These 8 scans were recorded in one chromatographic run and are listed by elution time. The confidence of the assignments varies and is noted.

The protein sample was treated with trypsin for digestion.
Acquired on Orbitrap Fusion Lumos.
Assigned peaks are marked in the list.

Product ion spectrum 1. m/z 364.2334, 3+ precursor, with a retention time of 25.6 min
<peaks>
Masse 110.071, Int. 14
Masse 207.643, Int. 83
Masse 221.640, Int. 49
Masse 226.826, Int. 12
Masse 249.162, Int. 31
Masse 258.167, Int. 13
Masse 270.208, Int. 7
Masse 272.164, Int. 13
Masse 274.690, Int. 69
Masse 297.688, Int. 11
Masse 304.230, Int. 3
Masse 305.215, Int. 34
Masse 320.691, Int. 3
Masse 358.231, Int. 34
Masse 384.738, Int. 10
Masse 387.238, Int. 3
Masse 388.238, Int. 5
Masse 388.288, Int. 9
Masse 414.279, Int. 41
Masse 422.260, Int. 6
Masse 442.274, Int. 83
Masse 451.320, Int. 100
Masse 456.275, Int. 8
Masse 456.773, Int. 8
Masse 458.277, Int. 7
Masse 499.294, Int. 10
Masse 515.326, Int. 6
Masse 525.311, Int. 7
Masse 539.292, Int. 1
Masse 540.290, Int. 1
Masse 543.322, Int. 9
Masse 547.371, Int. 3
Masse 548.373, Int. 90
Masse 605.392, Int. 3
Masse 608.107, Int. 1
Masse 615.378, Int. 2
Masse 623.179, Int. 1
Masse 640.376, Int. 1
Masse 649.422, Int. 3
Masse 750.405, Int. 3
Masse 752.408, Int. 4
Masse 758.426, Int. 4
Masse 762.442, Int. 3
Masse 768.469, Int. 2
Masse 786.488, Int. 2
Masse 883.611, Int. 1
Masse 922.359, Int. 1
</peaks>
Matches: unknown

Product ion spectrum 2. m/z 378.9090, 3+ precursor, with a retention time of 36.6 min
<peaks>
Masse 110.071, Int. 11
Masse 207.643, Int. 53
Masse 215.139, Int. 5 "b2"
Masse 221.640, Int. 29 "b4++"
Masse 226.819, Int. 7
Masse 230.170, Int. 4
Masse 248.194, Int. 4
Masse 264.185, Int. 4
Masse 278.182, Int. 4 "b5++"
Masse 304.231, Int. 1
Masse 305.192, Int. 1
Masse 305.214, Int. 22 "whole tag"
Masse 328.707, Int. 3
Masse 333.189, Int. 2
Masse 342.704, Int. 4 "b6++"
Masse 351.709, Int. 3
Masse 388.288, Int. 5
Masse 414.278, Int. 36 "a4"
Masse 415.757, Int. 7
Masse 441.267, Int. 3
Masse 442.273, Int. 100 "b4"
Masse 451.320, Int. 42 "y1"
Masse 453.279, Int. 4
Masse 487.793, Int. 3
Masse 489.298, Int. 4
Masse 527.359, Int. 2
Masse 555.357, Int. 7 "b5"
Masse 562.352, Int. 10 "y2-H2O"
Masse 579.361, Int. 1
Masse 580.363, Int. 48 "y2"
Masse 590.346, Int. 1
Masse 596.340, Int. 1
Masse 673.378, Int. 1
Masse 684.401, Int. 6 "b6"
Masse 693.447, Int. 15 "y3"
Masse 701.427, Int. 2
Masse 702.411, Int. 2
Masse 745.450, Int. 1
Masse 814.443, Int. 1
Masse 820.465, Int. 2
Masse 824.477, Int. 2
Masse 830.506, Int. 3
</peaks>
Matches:
* TLARLEK(tmtpro) - 80%
* anything else - 20%

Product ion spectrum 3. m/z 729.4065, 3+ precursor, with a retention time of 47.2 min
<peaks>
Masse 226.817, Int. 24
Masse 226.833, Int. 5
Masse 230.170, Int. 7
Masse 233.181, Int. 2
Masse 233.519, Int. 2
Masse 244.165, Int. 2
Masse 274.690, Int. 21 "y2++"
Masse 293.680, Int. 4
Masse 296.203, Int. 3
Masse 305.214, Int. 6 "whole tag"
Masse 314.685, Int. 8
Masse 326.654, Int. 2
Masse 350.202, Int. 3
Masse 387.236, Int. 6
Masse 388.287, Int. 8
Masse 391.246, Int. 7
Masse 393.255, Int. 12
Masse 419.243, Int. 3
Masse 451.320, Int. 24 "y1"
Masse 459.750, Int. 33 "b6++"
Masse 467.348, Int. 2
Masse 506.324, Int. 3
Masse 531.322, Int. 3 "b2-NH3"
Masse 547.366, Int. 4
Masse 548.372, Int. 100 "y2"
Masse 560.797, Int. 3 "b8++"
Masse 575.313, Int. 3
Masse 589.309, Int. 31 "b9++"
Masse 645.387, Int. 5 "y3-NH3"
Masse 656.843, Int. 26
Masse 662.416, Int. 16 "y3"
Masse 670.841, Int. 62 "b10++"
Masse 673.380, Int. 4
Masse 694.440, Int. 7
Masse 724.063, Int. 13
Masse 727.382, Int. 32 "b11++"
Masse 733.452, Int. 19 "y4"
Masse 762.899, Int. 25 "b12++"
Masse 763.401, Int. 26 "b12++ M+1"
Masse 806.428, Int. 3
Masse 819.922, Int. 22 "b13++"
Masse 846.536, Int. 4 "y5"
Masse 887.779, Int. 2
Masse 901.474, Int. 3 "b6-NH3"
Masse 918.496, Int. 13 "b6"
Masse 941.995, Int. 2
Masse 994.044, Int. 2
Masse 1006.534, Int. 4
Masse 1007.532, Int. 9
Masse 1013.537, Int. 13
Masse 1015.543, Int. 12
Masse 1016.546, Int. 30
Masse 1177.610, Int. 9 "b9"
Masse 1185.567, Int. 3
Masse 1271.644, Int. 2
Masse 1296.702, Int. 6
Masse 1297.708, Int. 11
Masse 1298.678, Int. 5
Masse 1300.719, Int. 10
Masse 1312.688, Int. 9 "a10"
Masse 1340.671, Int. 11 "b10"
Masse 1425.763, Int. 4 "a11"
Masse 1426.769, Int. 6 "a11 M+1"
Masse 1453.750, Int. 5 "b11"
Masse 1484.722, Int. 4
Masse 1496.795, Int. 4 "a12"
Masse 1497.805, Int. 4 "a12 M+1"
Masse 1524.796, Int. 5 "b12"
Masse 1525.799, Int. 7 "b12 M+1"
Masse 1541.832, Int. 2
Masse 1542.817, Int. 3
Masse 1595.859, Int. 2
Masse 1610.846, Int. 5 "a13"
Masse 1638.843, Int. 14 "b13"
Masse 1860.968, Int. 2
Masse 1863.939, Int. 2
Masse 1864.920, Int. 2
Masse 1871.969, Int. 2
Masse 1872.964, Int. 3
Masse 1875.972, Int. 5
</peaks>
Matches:
* (tmtpro)-SRPTGDTTGYLANPK(tmtpro) - 99%

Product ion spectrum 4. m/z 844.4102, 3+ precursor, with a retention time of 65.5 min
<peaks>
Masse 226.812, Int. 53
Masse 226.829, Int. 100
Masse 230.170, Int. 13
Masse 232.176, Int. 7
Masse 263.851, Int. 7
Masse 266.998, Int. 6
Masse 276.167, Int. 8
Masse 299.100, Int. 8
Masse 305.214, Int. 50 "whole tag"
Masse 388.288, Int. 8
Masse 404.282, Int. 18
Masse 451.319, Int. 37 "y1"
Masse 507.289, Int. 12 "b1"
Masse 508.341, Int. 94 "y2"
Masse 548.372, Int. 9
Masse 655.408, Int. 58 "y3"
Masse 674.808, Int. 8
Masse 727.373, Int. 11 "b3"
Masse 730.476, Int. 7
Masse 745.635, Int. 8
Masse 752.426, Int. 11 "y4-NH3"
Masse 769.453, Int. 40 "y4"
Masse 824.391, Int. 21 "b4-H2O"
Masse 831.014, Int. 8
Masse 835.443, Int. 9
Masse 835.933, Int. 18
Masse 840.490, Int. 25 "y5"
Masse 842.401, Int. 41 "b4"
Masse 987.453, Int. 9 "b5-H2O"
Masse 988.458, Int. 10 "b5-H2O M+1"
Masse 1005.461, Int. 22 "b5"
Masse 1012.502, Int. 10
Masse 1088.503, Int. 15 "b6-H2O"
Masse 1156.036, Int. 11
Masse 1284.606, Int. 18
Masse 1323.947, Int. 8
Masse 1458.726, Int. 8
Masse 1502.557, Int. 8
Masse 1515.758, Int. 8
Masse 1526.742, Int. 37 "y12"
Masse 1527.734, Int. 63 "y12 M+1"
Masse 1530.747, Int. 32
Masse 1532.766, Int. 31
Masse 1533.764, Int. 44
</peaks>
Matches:
* (tmtpro)-W(ox)GYDYTGNADNNANFGK(tmtpro) - 90%

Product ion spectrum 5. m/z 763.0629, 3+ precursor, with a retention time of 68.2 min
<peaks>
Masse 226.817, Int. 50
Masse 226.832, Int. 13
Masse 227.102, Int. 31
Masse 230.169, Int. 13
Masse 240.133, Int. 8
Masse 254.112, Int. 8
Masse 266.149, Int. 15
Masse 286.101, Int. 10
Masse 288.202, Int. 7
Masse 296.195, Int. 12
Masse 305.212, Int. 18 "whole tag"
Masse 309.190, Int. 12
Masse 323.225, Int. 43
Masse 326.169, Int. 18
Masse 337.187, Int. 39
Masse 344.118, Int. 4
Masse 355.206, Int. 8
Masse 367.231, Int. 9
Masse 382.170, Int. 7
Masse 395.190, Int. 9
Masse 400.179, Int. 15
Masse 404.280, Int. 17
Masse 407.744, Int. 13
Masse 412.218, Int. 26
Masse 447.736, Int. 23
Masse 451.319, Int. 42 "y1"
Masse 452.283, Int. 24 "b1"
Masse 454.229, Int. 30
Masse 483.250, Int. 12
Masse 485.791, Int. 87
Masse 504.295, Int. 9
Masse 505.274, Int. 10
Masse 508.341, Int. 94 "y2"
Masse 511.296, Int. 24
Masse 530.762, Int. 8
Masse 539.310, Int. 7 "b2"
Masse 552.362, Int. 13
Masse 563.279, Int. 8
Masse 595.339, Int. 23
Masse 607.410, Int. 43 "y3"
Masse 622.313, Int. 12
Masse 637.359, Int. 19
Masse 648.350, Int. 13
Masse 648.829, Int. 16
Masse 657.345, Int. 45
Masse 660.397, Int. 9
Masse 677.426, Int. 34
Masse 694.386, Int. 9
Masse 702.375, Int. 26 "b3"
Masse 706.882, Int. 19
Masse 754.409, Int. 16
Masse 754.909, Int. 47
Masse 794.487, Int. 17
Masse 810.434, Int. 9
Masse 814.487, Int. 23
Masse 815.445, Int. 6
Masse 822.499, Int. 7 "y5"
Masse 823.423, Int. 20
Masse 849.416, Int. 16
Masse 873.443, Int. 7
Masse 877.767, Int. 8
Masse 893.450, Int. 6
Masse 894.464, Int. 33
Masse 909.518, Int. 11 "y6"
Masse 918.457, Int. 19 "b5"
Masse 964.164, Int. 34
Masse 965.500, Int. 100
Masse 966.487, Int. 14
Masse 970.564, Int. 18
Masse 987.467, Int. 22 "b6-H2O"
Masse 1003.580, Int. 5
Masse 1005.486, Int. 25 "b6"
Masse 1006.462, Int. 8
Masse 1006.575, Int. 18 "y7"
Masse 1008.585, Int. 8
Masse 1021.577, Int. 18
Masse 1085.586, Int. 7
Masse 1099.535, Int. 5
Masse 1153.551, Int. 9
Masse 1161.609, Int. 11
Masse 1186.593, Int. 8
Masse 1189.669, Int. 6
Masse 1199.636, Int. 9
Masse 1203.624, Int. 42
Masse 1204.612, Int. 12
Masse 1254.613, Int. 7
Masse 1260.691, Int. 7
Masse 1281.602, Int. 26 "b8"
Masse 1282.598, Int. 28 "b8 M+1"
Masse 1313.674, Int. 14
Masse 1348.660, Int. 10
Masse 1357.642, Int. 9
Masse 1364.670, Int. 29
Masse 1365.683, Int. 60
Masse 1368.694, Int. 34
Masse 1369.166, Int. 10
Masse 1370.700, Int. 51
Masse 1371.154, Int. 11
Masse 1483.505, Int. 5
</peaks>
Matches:
* (tmtpro)-FSYSESFEPSSQVGK(tmtpro) - 99%

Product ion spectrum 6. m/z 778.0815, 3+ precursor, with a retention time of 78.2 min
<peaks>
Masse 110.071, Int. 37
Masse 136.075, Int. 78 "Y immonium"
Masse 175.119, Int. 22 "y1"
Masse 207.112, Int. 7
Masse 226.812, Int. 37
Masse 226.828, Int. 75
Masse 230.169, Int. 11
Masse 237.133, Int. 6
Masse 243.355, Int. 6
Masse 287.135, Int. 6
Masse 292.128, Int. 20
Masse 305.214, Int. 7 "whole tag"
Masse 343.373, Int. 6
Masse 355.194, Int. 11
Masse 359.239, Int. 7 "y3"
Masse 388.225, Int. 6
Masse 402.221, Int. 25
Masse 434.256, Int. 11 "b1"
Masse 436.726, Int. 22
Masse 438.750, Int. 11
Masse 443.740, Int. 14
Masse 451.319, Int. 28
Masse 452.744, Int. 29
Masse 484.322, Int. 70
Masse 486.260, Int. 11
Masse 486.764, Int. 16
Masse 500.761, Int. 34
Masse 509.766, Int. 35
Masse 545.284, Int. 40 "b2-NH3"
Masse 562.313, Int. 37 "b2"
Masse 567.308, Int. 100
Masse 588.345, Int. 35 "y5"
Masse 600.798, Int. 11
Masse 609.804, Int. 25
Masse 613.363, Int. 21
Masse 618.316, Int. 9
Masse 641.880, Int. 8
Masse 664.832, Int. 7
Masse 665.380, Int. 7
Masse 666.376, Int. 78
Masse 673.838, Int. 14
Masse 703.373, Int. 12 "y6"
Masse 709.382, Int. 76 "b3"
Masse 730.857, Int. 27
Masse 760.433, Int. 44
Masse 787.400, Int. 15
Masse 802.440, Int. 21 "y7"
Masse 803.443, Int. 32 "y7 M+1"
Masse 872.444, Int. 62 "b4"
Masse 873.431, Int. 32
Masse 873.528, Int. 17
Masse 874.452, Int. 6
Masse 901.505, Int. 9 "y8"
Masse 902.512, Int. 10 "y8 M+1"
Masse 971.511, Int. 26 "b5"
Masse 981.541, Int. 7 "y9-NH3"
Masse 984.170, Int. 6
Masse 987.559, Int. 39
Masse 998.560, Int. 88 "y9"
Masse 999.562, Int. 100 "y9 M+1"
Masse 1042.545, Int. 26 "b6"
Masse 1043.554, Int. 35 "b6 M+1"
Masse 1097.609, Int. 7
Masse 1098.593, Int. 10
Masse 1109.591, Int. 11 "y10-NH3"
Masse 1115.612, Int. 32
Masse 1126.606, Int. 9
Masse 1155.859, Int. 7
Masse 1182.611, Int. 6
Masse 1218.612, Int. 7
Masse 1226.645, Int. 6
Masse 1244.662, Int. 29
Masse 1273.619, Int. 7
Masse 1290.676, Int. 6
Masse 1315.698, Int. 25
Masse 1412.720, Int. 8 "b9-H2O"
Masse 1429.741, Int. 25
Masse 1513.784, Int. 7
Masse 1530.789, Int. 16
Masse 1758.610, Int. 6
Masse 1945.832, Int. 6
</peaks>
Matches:
* (tmtpro)-EQFYVAYQPVVDTQALR with an M+1 precursor - 99%

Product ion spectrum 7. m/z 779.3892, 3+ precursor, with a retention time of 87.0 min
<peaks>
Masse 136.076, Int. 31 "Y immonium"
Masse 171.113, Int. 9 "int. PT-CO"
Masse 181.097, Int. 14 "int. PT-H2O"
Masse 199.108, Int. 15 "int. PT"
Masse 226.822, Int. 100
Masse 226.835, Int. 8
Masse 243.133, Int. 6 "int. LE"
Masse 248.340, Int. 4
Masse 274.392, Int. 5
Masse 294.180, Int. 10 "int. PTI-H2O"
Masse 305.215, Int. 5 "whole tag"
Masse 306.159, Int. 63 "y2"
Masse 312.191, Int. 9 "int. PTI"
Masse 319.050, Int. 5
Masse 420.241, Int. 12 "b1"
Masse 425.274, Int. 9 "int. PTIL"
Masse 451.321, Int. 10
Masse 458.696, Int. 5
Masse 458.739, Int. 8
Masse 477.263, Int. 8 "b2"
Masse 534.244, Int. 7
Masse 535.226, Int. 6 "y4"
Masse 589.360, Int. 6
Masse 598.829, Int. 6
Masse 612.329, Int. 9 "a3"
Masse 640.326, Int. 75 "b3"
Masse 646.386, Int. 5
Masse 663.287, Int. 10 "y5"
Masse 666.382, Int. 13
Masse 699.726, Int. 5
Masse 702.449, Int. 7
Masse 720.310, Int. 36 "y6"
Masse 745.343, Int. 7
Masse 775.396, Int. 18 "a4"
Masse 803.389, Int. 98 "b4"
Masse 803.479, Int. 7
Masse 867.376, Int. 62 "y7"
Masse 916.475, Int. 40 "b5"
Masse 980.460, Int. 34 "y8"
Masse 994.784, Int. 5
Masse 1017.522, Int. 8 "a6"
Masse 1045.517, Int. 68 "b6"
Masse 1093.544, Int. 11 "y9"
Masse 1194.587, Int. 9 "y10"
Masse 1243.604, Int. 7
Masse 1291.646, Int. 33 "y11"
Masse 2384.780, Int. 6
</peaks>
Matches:
* (tmtpro)-DGYYLEPTILFGQNN(deam)MR - 80%
* (tmtpro)-DGYYLEPTILFGQ(deam)NNMR - 15%
The doubt is over which residue is modified.

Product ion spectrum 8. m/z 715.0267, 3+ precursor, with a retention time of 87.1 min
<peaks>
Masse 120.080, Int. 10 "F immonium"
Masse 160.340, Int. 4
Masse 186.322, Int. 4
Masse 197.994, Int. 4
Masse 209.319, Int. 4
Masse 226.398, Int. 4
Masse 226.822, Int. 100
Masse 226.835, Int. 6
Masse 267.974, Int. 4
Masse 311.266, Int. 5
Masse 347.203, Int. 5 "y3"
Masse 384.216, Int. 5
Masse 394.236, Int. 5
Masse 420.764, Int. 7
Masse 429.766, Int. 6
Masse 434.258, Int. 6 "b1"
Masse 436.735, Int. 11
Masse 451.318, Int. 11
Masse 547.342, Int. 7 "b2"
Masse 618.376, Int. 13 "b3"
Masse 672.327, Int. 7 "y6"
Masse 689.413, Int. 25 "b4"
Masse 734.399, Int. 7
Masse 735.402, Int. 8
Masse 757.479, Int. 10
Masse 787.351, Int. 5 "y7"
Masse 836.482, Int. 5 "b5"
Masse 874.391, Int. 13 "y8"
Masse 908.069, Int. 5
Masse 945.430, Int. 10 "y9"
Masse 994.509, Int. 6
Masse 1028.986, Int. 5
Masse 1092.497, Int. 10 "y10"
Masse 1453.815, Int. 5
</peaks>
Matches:
* (tmtpro)-ELAAFSQFASDLD(-h2o)DATR - 40%
* (tmtpro)-ELAAFSQFASDLDD(-h2o)ATR - 40%
* anything else - 20%
The doubt is over which residue is modified.